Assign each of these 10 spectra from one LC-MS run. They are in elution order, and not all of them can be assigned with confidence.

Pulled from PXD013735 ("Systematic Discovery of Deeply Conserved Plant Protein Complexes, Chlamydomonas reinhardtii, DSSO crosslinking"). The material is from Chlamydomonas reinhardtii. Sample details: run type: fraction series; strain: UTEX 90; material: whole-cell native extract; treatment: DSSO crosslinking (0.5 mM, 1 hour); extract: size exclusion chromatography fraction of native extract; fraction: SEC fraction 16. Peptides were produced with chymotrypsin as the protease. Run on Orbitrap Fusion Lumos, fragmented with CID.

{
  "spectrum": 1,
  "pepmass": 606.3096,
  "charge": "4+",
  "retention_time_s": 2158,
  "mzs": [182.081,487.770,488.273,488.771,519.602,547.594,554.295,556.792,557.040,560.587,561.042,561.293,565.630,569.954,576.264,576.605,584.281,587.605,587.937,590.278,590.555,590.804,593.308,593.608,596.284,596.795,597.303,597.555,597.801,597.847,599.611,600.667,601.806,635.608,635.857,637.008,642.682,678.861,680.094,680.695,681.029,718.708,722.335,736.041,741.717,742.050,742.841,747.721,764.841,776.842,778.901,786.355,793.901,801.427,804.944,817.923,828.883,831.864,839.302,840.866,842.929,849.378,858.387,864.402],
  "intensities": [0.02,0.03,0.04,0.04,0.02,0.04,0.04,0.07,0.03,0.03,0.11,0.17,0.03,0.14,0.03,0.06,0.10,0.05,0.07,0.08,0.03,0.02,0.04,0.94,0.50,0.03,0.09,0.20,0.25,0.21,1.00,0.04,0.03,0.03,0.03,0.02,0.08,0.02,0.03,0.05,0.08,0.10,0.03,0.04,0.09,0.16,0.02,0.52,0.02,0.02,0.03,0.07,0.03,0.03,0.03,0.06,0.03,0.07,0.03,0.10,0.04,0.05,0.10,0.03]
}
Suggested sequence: ELARTQVKAETEAEQKINNSY
Match confidence: probable
Runners-up: nothing close
Identified fragments:
mz,ion
182.081,y1
678.861,b12(2+)
778.901,b14(2+)
519.602,b14(3+)
842.929,b15(2+)
642.682,b17(3+)
680.695,b18(3+)
718.708,b19(3+)
747.721,b20(3+)
554.295,b5-17
601.806,prec-18(4+)
681.029,b18(3+) 13C

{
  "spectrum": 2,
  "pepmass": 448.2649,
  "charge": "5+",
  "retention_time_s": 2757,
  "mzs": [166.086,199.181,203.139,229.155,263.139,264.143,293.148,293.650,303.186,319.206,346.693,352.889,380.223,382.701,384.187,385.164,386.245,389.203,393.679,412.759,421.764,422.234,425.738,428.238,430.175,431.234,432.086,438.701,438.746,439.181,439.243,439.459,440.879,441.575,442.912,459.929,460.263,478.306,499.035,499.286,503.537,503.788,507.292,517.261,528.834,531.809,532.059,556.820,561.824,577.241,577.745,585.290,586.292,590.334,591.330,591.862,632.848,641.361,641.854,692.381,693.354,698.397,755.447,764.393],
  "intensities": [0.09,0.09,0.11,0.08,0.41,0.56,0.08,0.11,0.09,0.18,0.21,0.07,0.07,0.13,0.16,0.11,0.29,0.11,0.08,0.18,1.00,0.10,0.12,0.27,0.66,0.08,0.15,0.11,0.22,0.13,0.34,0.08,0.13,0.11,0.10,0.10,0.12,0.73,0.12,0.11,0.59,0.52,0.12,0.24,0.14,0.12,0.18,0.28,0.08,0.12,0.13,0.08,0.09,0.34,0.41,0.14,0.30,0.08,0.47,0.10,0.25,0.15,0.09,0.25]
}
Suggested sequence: LITKEERPDVTLAGRNIAKL
Match confidence: possible
Runners-up: nothing close
Identified fragments:
mz,ion
386.245,y7(2+)
421.764,y8(2+)
478.306,y9(2+)
319.206,y9(3+)
528.834,y10(2+)
352.889,y10(3+)
591.330,b10(2+)
641.854,b11(2+)
428.238,b11(3+)
698.397,b12(2+)
632.848,b11-18(2+)
199.181,a2

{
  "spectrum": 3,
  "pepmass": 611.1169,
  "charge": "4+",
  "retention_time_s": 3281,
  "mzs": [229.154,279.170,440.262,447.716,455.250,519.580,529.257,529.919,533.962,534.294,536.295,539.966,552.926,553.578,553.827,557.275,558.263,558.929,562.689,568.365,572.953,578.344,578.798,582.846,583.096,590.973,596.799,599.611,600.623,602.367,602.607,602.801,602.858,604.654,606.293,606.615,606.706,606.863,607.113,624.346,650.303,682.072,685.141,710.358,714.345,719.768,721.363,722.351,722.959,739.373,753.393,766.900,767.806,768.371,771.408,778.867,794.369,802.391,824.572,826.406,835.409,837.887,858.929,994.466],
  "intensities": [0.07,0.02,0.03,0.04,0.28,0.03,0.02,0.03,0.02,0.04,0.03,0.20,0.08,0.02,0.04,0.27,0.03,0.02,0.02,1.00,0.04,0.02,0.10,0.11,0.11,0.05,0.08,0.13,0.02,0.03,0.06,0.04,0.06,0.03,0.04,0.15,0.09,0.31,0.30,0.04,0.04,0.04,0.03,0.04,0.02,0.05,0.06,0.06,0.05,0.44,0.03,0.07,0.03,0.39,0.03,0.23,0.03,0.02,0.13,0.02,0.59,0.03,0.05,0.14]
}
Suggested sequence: QRLPEDLQPRLRDKLVPRVL
Match confidence: probable
Runners-up: nothing close
Identified fragments:
mz,ion
824.572,y7
568.365,y14(3+)
606.706,y15(3+)
682.072,y17(3+)
719.768,y18(3+)
624.346,b5
739.373,b6
539.966,b13(3+)
722.959,y12-17(2+)
721.363,b6-18
722.351,b6-17
606.615,prec-18(4+)
606.863,prec-17(4+)
607.113,prec-17(4+) 13C

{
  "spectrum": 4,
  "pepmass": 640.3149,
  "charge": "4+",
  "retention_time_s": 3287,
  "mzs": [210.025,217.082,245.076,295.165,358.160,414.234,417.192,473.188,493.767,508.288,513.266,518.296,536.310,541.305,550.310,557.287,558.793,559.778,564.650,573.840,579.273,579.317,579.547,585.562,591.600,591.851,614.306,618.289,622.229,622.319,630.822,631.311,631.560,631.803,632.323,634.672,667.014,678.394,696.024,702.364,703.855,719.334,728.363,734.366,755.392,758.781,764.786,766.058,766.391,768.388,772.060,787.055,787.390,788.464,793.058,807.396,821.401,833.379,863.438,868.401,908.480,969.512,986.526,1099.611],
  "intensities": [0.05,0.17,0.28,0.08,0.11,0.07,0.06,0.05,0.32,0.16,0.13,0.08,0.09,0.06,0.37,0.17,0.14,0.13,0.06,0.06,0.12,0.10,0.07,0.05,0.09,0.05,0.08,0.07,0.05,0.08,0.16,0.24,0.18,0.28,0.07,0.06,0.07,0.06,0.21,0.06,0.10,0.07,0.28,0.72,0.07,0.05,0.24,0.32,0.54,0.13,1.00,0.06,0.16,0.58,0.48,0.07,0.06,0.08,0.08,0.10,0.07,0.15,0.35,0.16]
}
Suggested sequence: DEIDSAPEEKARGITINTAHVEY
Match confidence: probable
Runners-up: nothing close
Identified fragments:
mz,ion
618.289,y5
719.334,y6
833.379,y7
417.192,y7(2+)
667.014,y18(3+)
696.024,y19(3+)
734.366,y20(3+)
772.060,y21(3+)
245.076,b2
358.160,b3
473.188,b4
863.438,b16(2+)
793.058,b22(3+)
217.082,a2

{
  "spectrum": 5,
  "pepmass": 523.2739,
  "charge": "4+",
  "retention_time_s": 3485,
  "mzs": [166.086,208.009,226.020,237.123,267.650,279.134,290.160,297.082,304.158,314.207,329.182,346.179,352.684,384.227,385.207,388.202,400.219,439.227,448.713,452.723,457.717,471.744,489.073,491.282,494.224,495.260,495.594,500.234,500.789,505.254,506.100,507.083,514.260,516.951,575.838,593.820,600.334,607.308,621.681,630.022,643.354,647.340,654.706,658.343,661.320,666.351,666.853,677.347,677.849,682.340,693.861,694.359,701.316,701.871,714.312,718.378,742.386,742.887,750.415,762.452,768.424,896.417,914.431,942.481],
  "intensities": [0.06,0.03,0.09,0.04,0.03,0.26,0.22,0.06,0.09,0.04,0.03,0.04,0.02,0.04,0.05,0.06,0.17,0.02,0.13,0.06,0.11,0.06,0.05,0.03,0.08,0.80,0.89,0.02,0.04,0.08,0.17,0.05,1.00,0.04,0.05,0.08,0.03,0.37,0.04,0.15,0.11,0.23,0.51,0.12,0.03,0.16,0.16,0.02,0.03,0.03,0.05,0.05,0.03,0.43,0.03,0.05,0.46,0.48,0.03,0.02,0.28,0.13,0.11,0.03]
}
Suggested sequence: SKDYIPAEDAAQAARKGIW
Match confidence: probable
Runners-up: nothing close
Identified fragments:
mz,ion
500.789,y9(2+)
593.820,y11(2+)
658.343,y12(2+)
439.227,y12(3+)
693.861,y13(2+)
742.386,y14(2+)
495.260,y14(3+)
166.086,b3(2+)
494.224,b4
607.308,b5
304.158,b5(2+)
352.684,b6(2+)
388.202,b7(2+)
452.723,b8(2+)
495.594,y14(3+) 13C
694.359,y13(2+) 13C
742.887,y14(2+) 13C

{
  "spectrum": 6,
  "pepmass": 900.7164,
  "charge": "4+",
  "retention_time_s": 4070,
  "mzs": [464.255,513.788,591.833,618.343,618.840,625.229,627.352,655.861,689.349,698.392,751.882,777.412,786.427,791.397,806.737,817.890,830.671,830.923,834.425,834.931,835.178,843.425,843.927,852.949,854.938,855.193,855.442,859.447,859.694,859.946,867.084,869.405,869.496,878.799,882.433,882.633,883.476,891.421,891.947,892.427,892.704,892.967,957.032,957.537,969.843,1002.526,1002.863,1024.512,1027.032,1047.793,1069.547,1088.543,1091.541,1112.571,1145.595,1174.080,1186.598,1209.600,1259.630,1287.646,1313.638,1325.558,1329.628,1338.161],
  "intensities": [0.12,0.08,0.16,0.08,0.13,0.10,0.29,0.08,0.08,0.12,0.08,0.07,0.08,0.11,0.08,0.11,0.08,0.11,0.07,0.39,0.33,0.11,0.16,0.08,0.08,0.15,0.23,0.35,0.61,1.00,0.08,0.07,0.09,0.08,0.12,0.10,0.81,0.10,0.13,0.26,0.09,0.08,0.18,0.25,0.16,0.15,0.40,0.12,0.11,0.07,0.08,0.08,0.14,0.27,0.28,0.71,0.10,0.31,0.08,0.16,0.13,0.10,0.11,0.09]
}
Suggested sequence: VNRAGISNLTGVAGNQNVQGEDQKKLDVVSNEVF
Match confidence: probable
Runners-up: nothing close
Identified fragments:
mz,ion
1024.512,y18(2+)
1088.543,y19(2+)
1174.080,y21(2+)
1209.600,y22(2+)
806.737,y22(3+)
1287.646,y24(2+)
1338.161,y25(2+)
698.392,b7
513.788,b10(2+)
591.833,b12(2+)
627.352,b13(2+)
655.861,b14(2+)
883.476,b18(2+)
1002.526,b29(3+)
1069.547,b31(3+)
1112.571,b32(3+)
1145.595,b33(3+)
891.421,y8-17
618.343,b13-18(2+)
618.840,b13-17(2+)
1002.863,b29(3+) 13C

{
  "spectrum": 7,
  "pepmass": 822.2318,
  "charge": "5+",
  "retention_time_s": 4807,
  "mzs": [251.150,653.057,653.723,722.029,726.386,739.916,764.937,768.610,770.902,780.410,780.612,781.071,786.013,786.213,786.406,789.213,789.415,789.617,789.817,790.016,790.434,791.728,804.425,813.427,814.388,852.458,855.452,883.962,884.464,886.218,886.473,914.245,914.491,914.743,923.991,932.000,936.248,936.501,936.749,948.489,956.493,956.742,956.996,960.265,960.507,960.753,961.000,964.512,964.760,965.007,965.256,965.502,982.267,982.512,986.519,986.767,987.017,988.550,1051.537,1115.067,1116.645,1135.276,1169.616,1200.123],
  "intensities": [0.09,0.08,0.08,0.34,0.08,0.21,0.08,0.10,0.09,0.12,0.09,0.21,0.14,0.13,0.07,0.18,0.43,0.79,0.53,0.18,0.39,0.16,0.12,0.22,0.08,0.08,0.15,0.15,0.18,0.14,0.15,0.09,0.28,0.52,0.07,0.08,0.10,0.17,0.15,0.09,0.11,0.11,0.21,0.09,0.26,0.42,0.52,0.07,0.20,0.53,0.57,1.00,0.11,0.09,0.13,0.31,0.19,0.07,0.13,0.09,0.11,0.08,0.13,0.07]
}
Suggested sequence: LHPTLNQHNLIEEVAGIDTVPNEKKQHQITAAISNSF
Match confidence: possible
Runners-up: nothing close
Identified fragments:
mz,ion
1051.537,y10
956.996,y17(2+)
781.071,y21(3+)
251.150,b2
855.452,b15(2+)
883.962,b16(2+)
948.489,y17-17(2+)
884.464,b16(2+) 13C

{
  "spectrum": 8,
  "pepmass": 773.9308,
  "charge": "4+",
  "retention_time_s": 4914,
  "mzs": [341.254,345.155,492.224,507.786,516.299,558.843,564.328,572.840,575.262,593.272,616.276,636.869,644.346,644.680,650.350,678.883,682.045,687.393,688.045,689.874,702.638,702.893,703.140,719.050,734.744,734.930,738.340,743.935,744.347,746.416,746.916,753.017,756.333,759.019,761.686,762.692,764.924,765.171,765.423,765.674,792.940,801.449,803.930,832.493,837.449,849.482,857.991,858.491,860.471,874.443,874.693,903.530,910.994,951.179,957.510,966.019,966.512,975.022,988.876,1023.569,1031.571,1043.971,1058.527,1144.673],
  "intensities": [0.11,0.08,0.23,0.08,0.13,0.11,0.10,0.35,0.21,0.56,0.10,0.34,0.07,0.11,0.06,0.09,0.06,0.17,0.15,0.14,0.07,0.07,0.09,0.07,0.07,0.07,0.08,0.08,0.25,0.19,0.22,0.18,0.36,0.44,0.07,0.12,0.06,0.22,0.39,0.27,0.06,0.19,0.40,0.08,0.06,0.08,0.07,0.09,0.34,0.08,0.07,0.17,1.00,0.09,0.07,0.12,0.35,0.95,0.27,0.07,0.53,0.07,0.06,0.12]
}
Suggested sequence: KIVKDFTAQIQTLDIPGEVKKGYSPIGF
Match confidence: probable
Runners-up: nothing close
Identified fragments:
mz,ion
689.874,y13(2+)
746.416,y14(2+)
803.930,y15(2+)
860.471,y16(2+)
910.994,y17(2+)
975.022,y18(2+)
650.350,y18(3+)
688.045,y19(3+)
951.179,y26(3+)
988.876,y27(3+)
341.254,b3
832.493,b7
903.530,b8
516.299,b9(2+)
1144.673,b10
572.840,b10(2+)
636.869,b11(2+)
687.393,b12(2+)
743.935,b13(2+)
801.449,b14(2+)
857.991,b15(2+)
966.019,y18-18(2+)
966.512,y18-17(2+)
507.786,b9-17(2+)
564.328,b10-17(2+)
678.883,b12-17(2+)
734.930,b13-18(2+)
792.940,b14-17(2+)
849.482,b15-17(2+)
1031.571,prec(3+)
746.916,y14(2+) 13C
858.491,b15(2+) 13C

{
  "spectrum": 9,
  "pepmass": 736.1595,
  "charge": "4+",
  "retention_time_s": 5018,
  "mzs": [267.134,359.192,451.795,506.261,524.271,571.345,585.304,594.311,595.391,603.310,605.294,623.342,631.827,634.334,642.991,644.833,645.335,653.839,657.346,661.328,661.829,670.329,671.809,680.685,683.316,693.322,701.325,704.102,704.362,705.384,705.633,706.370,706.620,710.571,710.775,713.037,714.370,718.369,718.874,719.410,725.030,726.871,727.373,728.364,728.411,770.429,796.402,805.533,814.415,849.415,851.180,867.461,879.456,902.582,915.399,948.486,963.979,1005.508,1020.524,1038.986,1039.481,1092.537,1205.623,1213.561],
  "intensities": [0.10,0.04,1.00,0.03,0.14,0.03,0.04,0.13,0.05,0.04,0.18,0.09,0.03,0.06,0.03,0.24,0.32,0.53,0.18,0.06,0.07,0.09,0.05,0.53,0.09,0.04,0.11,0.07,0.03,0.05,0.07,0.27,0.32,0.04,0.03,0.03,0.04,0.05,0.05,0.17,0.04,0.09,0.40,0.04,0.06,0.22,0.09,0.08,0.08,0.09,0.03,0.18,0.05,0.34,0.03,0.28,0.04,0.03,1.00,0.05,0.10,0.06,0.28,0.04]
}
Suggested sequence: GSHPPPRRGSVPLWTDDAIPPLPRLPL
Match confidence: possible
Runners-up: nothing close
Identified fragments:
mz,ion
595.391,y5
805.533,y7
902.582,y8
451.795,y8(2+)
963.979,b18(2+)
642.991,b18(3+)
1020.524,b19(2+)
680.685,b19(3+)
713.037,b20(3+)
867.461,b24(3+)
506.261,b10-18(2+)

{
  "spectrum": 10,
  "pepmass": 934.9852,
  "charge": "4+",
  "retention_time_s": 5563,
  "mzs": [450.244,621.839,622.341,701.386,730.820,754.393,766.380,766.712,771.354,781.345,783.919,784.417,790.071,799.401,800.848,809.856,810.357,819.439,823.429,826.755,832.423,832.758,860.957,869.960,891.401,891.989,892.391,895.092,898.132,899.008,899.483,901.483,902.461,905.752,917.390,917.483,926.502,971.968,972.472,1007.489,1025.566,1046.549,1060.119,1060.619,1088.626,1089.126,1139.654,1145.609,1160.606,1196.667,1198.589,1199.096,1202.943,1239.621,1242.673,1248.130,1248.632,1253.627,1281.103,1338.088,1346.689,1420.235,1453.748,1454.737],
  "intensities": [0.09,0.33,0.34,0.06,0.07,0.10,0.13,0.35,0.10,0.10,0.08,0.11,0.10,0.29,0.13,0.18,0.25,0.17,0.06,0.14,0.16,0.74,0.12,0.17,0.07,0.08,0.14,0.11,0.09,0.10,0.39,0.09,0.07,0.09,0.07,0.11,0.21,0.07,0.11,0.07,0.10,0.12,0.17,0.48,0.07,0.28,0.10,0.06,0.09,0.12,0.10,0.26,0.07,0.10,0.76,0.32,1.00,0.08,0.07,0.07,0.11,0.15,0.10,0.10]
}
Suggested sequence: SGPTVHFVDEEFDTGPILAQRVVPVFPTDTPKQL
Match confidence: probable
Runners-up: nothing close
Identified fragments:
mz,ion
701.386,y6
899.483,y8
450.244,y8(2+)
1046.549,y9
1145.609,y10
1242.673,y11
621.839,y11(2+)
1060.119,y19(2+)
1088.626,y20(2+)
1196.667,y22(2+)
730.820,b13(2+)
781.345,b14(2+)
809.856,b15(2+)
766.380,b21(3+)
1198.589,b22(2+)
799.401,b22(3+)
1248.130,b23(2+)
832.423,b23(3+)
784.417,y7-18
800.848,b15-18(2+)
1239.621,b23-17(2+)
622.341,y11(2+) 13C
810.357,b15(2+) 13C
1199.096,b22(2+) 13C